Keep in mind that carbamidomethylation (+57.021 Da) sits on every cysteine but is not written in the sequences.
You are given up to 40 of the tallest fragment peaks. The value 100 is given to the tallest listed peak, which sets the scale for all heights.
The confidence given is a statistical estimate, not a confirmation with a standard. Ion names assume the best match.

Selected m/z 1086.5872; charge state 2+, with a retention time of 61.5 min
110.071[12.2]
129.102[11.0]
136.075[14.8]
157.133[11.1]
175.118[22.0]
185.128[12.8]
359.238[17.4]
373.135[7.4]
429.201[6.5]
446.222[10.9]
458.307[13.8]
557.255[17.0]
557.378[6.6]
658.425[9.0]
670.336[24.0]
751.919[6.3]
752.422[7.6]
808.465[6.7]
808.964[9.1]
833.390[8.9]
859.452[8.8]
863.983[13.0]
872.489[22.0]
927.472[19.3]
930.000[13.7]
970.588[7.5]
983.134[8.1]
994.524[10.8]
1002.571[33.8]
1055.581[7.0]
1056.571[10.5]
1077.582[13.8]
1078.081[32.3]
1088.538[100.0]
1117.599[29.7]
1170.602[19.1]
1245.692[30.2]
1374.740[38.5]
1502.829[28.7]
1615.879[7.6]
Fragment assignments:
175.12	y1
359.24	y3
458.31	y4
557.38	y5
658.43	y6
1002.57	y9
1117.60	y10
1245.69	y11
1374.74	y12
1502.83	y13
751.92	y13²⁺
808.47	y14²⁺
872.49	y15²⁺
930.00	y16²⁺
994.52	y17²⁺
185.13	b2
429.20	b4
557.26	b5
670.34	b6
927.47	b8
1055.58	b9
1170.60	b10
863.98	y15-NH3²⁺
157.13	a2
1077.58	precursor-H2O²⁺
1078.08	precursor-NH3²⁺
373.14	int(EDQ)
752.42	y13²⁺ 13C
808.96	y14²⁺ 13C
Putative peptide: AIEDQLKEKDCALTVVALR [firm]
PTMs: only the fixed ones | Elemental formula: C93H162N26O31S | Monoisotopic mass: 2171.1620 Da | Error: -1.0 ppm | Explained intensity: 71% | Cleavages seen: 14 of 18 | Source protein: Deubiquitinase OTUD6B (OTUD6B, Q8N6M0) | Protein positions: 162-180 | Protein's organism: Homo sapiens | Neutral mass: 2171.160 Da

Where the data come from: Species: Homo sapiens. Sample details: extract: whole proteome; method: triplex SILAC (light/medium/heavy), basic reversed-phase fractionation, Q Exactive; silac mix: light lenalidomide 1 uM, medium lenalidomide 10 uM, heavy DMSO; fraction: 06. Cleaved with trypsin. Fragmentation | HCD.